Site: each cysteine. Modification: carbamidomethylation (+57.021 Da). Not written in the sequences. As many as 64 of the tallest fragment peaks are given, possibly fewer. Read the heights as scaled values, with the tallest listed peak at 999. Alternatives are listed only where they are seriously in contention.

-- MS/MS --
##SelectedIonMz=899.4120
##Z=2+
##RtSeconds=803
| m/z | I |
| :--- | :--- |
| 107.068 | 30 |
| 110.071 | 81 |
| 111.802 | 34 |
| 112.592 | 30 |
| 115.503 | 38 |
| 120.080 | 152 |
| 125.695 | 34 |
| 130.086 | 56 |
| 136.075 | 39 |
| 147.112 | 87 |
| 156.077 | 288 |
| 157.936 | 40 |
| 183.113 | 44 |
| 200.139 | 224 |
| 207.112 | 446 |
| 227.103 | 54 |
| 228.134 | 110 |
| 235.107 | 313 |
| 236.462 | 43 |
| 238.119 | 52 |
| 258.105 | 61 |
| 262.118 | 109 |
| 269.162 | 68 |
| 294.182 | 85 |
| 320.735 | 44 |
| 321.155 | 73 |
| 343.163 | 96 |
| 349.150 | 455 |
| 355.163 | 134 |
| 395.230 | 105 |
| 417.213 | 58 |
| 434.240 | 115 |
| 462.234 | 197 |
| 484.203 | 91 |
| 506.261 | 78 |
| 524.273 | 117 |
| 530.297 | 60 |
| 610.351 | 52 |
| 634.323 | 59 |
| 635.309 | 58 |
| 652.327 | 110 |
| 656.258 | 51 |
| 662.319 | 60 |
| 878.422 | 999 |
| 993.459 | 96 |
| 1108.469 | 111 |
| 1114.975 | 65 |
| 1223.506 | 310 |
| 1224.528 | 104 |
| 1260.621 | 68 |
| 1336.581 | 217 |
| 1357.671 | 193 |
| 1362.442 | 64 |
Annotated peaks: y1 +K at 147.112, y2 +F at 294.182, y3 +T at 395.230, y4 +E at 524.273, y5 +Q at 652.327, y7 +PE at 878.422, y8 +D at 993.459, y9 +D at 1108.469, y10 +D at 1223.506, y11 +L at 1336.581, b2 +SF at 235.107, b3 +N at 349.150, b4 +L at 462.234, y1-NH3 at 130.086, y4-H2O at 506.261, y5-H2O at 634.323, y5-NH3 at 635.309, a2 at 207.112, a3 at 321.155, a4 at 434.240, internal NL-CO at 200.139, internal PE at 227.103, internal NL at 228.134, internal FN at 262.118, internal PEQ at 355.163, internal PEQE at 484.203, imm. F at 120.080
Peptide matches:
  SFNLLDDDPEQETFK [very strong, 99%]
Mods: none | Chemical formula: C79H116N18O30 | Calculated mass: 1796.8105 Da | Mass error: -0.6 ppm | Matched intensity: 73% | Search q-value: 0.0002 | Residues the ladder does not order: S1-F2, P9-E10

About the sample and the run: For digestion, trypsin was used. The mass spectrometer was Orbitrap Fusion Lumos.